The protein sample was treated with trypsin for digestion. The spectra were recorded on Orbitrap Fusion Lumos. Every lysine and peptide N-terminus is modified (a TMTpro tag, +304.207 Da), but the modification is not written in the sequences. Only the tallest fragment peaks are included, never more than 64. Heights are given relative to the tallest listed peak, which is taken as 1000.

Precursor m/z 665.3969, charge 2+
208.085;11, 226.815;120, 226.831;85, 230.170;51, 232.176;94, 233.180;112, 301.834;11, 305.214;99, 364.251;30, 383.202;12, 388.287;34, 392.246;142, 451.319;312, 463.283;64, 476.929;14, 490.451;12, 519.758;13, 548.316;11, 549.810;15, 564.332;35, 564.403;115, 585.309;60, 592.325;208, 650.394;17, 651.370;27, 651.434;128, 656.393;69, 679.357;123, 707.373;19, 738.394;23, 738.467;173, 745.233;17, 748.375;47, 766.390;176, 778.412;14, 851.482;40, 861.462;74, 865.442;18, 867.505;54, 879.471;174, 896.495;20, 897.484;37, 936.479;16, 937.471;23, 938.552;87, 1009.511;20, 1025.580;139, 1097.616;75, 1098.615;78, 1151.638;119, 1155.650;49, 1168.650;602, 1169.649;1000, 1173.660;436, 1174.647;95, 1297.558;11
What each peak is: [(451.319, "y1 +K"), (564.403, "y2 +L"), (651.434, "y3 +S"), (738.467, "y4 +S"), (867.505, "y5 +E"), (938.552, "y6 +A"), (392.246, "b1 +S"), (463.283, "b2 +A"), (592.325, "b3 +E"), (679.357, "b4 +S"), (766.390, "b5 +S"), (879.471, "b6 +L"), (748.375, "b5-H2O"), (861.462, "b6-H2O"), (364.251, "a1"), (564.332, "a3"), (738.394, "a5"), (851.482, "a6"), (656.393, "precursor-H2O++"), (305.214, "whole tag")]
Proposed sequence: SAESSLK [probable]
Mods: only the fixed ones
Elemental formula: C45[13C]14H102N10[15N]4O19
Intensity explained: 38%
Cleavages seen: 6 of 6
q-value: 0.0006
Measured neutral mass: 1328.779 Da
Stretches of unproven order: none